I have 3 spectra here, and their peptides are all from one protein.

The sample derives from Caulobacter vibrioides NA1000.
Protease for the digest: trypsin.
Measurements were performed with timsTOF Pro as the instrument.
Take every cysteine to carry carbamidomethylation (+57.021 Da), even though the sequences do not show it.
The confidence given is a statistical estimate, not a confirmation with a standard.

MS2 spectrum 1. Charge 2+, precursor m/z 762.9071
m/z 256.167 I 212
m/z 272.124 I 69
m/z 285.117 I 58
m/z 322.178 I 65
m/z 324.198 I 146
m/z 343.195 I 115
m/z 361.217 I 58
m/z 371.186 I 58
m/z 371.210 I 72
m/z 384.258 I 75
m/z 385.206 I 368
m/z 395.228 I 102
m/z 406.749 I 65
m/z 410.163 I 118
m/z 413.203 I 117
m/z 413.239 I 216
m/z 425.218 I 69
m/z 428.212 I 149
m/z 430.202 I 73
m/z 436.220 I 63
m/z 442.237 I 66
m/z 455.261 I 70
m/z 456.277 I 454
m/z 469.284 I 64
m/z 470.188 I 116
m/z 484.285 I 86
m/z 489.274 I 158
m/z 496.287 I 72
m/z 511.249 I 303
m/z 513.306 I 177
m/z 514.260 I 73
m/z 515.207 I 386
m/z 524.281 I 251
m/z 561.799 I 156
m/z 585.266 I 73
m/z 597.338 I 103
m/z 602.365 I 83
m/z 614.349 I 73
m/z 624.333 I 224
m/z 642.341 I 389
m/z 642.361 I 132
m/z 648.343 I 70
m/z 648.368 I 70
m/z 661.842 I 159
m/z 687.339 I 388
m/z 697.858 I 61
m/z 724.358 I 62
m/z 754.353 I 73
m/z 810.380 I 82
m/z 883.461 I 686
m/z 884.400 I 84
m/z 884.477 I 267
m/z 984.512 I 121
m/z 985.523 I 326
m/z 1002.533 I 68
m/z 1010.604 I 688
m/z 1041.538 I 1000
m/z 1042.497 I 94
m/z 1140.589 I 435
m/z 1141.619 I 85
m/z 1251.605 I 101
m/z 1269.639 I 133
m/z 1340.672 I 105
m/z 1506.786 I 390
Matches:
1. IAAEVGTPVYVYSR (0.99)
Peak labels:
m/z 256.167 I 212 = b3
m/z 272.124 I 69 = int(AAE)
m/z 285.117 I 58 = unassigned
m/z 322.178 I 65 = unassigned
m/z 324.198 I 146 = unassigned
m/z 343.195 I 115 = unassigned
m/z 361.217 I 58 = unassigned
m/z 371.186 I 58 = unassigned
m/z 371.210 I 72 = unassigned
m/z 384.258 I 75 = unassigned
m/z 385.206 I 368 = b4
m/z 395.228 I 102 = unassigned
m/z 406.749 I 65 = unassigned
m/z 410.163 I 118 = unassigned
m/z 413.203 I 117 = unassigned
m/z 413.239 I 216 = unassigned
m/z 425.218 I 69 = y3
m/z 428.212 I 149 = unassigned
m/z 430.202 I 73 = unassigned
m/z 436.220 I 63 = unassigned
m/z 442.237 I 66 = y7²⁺
m/z 455.261 I 70 = unassigned
m/z 456.277 I 454 = a5
m/z 469.284 I 64 = unassigned
m/z 470.188 I 116 = unassigned
m/z 484.285 I 86 = b5
m/z 489.274 I 158 = unassigned
m/z 496.287 I 72 = unassigned
m/z 511.249 I 303 = unassigned
m/z 513.306 I 177 = unassigned
m/z 514.260 I 73 = unassigned
m/z 515.207 I 386 = unassigned
m/z 524.281 I 251 = y4
m/z 561.799 I 156 = y10-H2O²⁺
m/z 585.266 I 73 = unassigned
m/z 597.338 I 103 = unassigned
m/z 602.365 I 83 = unassigned
m/z 614.349 I 73 = a7
m/z 624.333 I 224 = b7-H2O
m/z 642.341 I 389 = b7
m/z 642.361 I 132 = unassigned
m/z 648.343 I 70 = unassigned
m/z 648.368 I 70 = unassigned
m/z 661.842 I 159 = y12-H2O²⁺
m/z 687.339 I 388 = y5
m/z 697.858 I 61 = y13-NH3²⁺
m/z 724.358 I 62 = unassigned
m/z 754.353 I 73 = unassigned
m/z 810.380 I 82 = unassigned
m/z 883.461 I 686 = y7
m/z 884.400 I 84 = unassigned
m/z 884.477 I 267 = unassigned
m/z 984.512 I 121 = y8
m/z 985.523 I 326 = unassigned
m/z 1002.533 I 68 = unassigned
m/z 1010.604 I 688 = unassigned
m/z 1041.538 I 1000 = y9
m/z 1042.497 I 94 = unassigned
m/z 1140.589 I 435 = y10
m/z 1141.619 I 85 = unassigned
m/z 1251.605 I 101 = unassigned
m/z 1269.639 I 133 = y11
m/z 1340.672 I 105 = y12
m/z 1506.786 I 390 = unassigned

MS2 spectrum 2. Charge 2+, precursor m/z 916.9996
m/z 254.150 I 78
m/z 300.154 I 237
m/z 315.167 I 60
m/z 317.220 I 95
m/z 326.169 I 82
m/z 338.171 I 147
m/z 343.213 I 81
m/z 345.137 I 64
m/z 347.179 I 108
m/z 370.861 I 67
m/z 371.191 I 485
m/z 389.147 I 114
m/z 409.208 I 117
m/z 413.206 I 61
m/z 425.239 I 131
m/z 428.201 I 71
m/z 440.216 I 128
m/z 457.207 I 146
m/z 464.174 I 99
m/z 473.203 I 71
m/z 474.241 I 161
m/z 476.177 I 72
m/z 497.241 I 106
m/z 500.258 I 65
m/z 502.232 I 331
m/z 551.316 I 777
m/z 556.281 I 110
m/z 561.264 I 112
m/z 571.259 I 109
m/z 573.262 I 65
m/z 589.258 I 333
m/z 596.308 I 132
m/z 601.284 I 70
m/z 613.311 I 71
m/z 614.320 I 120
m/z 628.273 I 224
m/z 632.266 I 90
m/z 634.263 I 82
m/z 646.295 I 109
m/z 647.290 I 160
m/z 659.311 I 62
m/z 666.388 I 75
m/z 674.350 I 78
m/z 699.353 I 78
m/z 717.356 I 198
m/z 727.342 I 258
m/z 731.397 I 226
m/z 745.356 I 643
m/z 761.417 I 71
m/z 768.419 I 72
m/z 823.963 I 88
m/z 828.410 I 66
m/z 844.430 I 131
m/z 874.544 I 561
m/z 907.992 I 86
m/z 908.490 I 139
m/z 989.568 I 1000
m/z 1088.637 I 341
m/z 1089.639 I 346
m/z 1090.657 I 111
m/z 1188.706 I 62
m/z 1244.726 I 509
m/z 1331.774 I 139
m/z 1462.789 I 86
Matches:
1. DALAMSGVVDPLIAYAVK (0.99)
Peak labels:
m/z 254.150 I 78 = unassigned
m/z 300.154 I 237 = b3
m/z 315.167 I 60 = unassigned
m/z 317.220 I 95 = y3
m/z 326.169 I 82 = int(DPL)
m/z 338.171 I 147 = unassigned
m/z 343.213 I 81 = unassigned
m/z 345.137 I 64 = unassigned
m/z 347.179 I 108 = unassigned
m/z 370.861 I 67 = unassigned
m/z 371.191 I 485 = b4
m/z 389.147 I 114 = unassigned
m/z 409.208 I 117 = unassigned
m/z 413.206 I 61 = unassigned
m/z 425.239 I 131 = int(VDPL)
m/z 428.201 I 71 = unassigned
m/z 440.216 I 128 = unassigned
m/z 457.207 I 146 = unassigned
m/z 464.174 I 99 = unassigned
m/z 473.203 I 71 = unassigned
m/z 474.241 I 161 = a5
m/z 476.177 I 72 = unassigned
m/z 497.241 I 106 = unassigned
m/z 500.258 I 65 = unassigned
m/z 502.232 I 331 = b5
m/z 551.316 I 777 = y5
m/z 556.281 I 110 = unassigned
m/z 561.264 I 112 = unassigned
m/z 571.259 I 109 = b6-H2O
m/z 573.262 I 65 = unassigned
m/z 589.258 I 333 = b6
m/z 596.308 I 132 = unassigned
m/z 601.284 I 70 = unassigned
m/z 613.311 I 71 = unassigned
m/z 614.320 I 120 = unassigned
m/z 628.273 I 224 = b7-H2O
m/z 632.266 I 90 = unassigned
m/z 634.263 I 82 = unassigned
m/z 646.295 I 109 = b7
m/z 647.290 I 160 = unassigned
m/z 659.311 I 62 = unassigned
m/z 666.388 I 75 = y13²⁺
m/z 674.350 I 78 = unassigned
m/z 699.353 I 78 = unassigned
m/z 717.356 I 198 = a8
m/z 727.342 I 258 = b8-H2O
m/z 731.397 I 226 = unassigned
m/z 745.356 I 643 = b8
m/z 761.417 I 71 = unassigned
m/z 768.419 I 72 = unassigned
m/z 823.963 I 88 = y16²⁺
m/z 828.410 I 66 = unassigned
m/z 844.430 I 131 = b9
m/z 874.544 I 561 = y8
m/z 907.992 I 86 = parent-H2O²⁺
m/z 908.490 I 139 = parent-NH3²⁺
m/z 989.568 I 1000 = y9
m/z 1088.637 I 341 = y10
m/z 1089.639 I 346 = y10+i
m/z 1090.657 I 111 = unassigned
m/z 1188.706 I 62 = unassigned
m/z 1244.726 I 509 = y12
m/z 1331.774 I 139 = y13
m/z 1462.789 I 86 = y14

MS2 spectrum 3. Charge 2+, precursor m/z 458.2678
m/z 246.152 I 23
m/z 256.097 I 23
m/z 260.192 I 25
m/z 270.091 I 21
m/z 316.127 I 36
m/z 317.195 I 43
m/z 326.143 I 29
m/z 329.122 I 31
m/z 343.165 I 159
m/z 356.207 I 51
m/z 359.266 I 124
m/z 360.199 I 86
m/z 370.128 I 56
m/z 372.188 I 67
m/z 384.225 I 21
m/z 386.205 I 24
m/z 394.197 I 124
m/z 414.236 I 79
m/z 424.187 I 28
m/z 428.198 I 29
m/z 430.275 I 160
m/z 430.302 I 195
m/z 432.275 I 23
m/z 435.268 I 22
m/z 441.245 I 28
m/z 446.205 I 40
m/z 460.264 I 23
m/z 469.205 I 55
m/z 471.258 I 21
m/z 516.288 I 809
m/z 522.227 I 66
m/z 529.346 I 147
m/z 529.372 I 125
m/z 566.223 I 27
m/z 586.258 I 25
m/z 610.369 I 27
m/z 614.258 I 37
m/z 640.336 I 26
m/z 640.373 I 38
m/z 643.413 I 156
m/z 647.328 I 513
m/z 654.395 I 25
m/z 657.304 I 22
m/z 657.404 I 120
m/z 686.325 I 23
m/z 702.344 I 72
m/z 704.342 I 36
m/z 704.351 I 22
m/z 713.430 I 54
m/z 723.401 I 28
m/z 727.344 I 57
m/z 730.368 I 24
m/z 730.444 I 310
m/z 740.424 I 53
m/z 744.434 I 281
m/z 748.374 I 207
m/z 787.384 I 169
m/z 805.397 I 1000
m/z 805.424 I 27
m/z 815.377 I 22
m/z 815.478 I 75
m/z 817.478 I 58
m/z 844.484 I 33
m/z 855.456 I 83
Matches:
1. ANSNVAVLK (0.99)
Peak labels:
m/z 246.152 I 23 = unassigned
m/z 256.097 I 23 = unassigned
m/z 260.192 I 25 = unassigned
m/z 270.091 I 21 = unassigned
m/z 316.127 I 36 = unassigned
m/z 317.195 I 43 = unassigned
m/z 326.143 I 29 = unassigned
m/z 329.122 I 31 = unassigned
m/z 343.165 I 159 = unassigned
m/z 356.207 I 51 = unassigned
m/z 359.266 I 124 = y3
m/z 360.199 I 86 = unassigned
m/z 370.128 I 56 = unassigned
m/z 372.188 I 67 = unassigned
m/z 384.225 I 21 = unassigned
m/z 386.205 I 24 = unassigned
m/z 394.197 I 124 = unassigned
m/z 414.236 I 79 = y8-NH3²⁺
m/z 424.187 I 28 = unassigned
m/z 428.198 I 29 = unassigned
m/z 430.275 I 160 = unassigned
m/z 430.302 I 195 = y4
m/z 432.275 I 23 = unassigned
m/z 435.268 I 22 = unassigned
m/z 441.245 I 28 = unassigned
m/z 446.205 I 40 = unassigned
m/z 460.264 I 23 = unassigned
m/z 469.205 I 55 = b5-NH3
m/z 471.258 I 21 = unassigned
m/z 516.288 I 809 = unassigned
m/z 522.227 I 66 = unassigned
m/z 529.346 I 147 = unassigned
m/z 529.372 I 125 = y5
m/z 566.223 I 27 = unassigned
m/z 586.258 I 25 = unassigned
m/z 610.369 I 27 = unassigned
m/z 614.258 I 37 = unassigned
m/z 640.336 I 26 = unassigned
m/z 640.373 I 38 = unassigned
m/z 643.413 I 156 = y6
m/z 647.328 I 513 = unassigned
m/z 654.395 I 25 = unassigned
m/z 657.304 I 22 = unassigned
m/z 657.404 I 120 = unassigned
m/z 686.325 I 23 = unassigned
m/z 702.344 I 72 = unassigned
m/z 704.342 I 36 = unassigned
m/z 704.351 I 22 = unassigned
m/z 713.430 I 54 = unassigned
m/z 723.401 I 28 = unassigned
m/z 727.344 I 57 = unassigned
m/z 730.368 I 24 = unassigned
m/z 730.444 I 310 = y7
m/z 740.424 I 53 = unassigned
m/z 744.434 I 281 = unassigned
m/z 748.374 I 207 = unassigned
m/z 787.384 I 169 = unassigned
m/z 805.397 I 1000 = unassigned
m/z 805.424 I 27 = unassigned
m/z 815.377 I 22 = unassigned
m/z 815.478 I 75 = unassigned
m/z 817.478 I 58 = unassigned
m/z 844.484 I 33 = y8
m/z 855.456 I 83 = unassigned

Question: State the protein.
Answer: Diaminopimelate decarboxylase (lysA, A0A0H3C9G7).

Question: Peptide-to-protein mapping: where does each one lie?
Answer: IAAEVGTPVYVYSR (21-34), DALAMSGVVDPLIAYAVK (46-63), ANSNVAVLK (64-72).

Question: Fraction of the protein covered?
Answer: Of the 421 residues in the protein, the peptides cover 41, or 10%.